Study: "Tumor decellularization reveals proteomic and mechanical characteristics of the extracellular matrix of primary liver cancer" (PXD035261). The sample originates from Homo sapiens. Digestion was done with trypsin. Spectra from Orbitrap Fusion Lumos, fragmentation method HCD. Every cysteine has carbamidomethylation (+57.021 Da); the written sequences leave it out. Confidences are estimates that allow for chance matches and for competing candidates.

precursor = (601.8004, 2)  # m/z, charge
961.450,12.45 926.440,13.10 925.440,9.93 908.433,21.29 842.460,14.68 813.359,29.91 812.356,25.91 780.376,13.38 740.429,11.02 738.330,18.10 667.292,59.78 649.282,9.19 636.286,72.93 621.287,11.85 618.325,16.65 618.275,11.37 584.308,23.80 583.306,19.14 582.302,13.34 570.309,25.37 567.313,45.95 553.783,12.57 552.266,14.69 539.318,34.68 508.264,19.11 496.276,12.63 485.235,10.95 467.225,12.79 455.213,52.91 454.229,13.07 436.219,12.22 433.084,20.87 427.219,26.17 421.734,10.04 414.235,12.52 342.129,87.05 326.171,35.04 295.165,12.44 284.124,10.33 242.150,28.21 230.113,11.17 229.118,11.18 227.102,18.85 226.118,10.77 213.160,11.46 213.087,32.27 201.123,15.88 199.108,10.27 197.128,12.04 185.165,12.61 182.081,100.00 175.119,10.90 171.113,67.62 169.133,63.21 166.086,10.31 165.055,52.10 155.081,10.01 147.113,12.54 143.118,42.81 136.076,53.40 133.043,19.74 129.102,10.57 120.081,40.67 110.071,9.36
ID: GLAPDLPEDLY (secure)
Mods: none | Error: -0.4 ppm | Cleavages seen: 6 of 10 | From protein: Small ribosomal subunit protein uS15 (RPS13, P62277) | Position in protein: 79-89 | Organism: Homo sapiens | Cleavage: one end was not made by the enzyme
Fragment annotation: 136.076 = Y immonium, 143.118 = a2, 171.113 = b2, 182.081 = y1, 242.150 = b3, 284.124 = int(APD), 295.165 = y2, 326.171 = int(PDL), 342.129 = int(PED), 436.219 = b5-H2O, 454.229 = b5, 455.213 = int(DLPE), 539.318 = a6, 552.266 = int(PDLPE), 567.313 = b6, 618.275 = y5-H2O, 636.286 = y5, 667.292 = int(PDLPED), 908.433 = b9, 961.450 = y8